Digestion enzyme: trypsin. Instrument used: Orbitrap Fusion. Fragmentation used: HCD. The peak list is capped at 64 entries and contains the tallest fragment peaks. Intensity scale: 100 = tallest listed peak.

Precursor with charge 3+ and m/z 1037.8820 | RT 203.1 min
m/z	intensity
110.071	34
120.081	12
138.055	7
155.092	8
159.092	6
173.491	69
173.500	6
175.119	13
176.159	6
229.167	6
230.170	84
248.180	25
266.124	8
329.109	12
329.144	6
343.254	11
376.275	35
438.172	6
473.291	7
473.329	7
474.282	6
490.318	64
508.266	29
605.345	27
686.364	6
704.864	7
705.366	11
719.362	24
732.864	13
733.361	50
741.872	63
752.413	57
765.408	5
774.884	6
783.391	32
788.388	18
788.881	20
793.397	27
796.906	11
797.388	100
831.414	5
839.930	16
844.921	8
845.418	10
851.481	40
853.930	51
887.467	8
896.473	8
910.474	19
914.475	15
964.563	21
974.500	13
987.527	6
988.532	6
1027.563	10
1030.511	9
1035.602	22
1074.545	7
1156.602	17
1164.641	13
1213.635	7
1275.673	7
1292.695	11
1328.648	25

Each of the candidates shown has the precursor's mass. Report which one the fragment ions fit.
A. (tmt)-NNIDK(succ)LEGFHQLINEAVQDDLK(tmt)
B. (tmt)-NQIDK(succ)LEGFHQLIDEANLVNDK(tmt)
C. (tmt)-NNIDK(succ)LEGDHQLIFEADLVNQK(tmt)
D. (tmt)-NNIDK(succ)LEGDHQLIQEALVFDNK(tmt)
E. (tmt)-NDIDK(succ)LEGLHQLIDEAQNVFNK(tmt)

(D)
Ion types: b and y; matched: 6 for A, 2 for B, 13 for C, 21 for D and 3 for E.

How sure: highly likely
Assigned peaks:
110.071  H immonium
120.081  F immonium
230.170  cleaved tag
266.124  internal-HQ
329.144  internal-QEA
376.275  y1
438.172  internal-GDHQ
473.291  y2-NH3
490.318  y2
605.345  y3
686.364  b4
733.361  b10²⁺
752.413  y4
788.388  b11-H2O²⁺
788.881  b11-NH3²⁺
797.388  b11²⁺
844.921  b12-H2O²⁺
845.418  b12-NH3²⁺
851.481  y5
853.930  b12²⁺
896.473  b5-H2O
910.474  b13²⁺
914.475  b5
964.563  y6
974.500  b14²⁺
1027.563  b6
1030.511  b15-NH3²⁺
1035.602  y7
1074.545  b16²⁺
1156.602  b7
1164.641  y8
1213.635  b8
1275.673  y9-NH3
1292.695  y9
1328.648  b9